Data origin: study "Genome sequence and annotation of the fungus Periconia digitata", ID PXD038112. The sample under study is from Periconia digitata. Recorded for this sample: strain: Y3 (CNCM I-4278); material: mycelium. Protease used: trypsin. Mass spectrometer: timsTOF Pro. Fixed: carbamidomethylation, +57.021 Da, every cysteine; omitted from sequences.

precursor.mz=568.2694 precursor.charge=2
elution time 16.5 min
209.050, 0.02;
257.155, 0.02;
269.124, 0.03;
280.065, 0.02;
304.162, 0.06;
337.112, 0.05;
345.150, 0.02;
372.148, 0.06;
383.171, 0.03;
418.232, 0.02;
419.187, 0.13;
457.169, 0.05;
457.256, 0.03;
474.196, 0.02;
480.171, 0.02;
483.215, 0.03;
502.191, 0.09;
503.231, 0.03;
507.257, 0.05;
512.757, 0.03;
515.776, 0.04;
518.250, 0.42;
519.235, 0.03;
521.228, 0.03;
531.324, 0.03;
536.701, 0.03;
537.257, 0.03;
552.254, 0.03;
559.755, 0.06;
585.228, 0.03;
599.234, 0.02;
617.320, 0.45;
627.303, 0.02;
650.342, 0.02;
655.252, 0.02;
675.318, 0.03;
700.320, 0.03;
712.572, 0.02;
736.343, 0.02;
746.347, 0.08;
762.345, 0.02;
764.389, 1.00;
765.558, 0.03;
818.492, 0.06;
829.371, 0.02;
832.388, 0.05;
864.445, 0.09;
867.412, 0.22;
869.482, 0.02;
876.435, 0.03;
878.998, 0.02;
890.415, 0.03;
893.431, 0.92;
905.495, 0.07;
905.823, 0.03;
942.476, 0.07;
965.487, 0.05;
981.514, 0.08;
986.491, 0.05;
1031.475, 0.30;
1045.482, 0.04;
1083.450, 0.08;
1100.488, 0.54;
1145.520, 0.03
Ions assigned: 764.389 [y6] | 893.431 [y7] | 617.320 [y5] | 518.250 [y4] | 419.187 [y3] | 502.191 [b4-NH3] | 559.755 [precursor-NH3²⁺] | 372.148 [b3] | 304.162 [y2] | 832.388 [b7] | 700.320 [b6-NH3]
Proposed sequence: NQEFVVDER (confident)
Modifications: none
Elemental formula: C48H74N14O18
Precursor error: -5.5 ppm
Backbone bonds with an ion: 6 of 8
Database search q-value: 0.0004
Organism: Periconia digitata
Neutral mass: 1134.524 Da
Specificity: one end was not made by the enzyme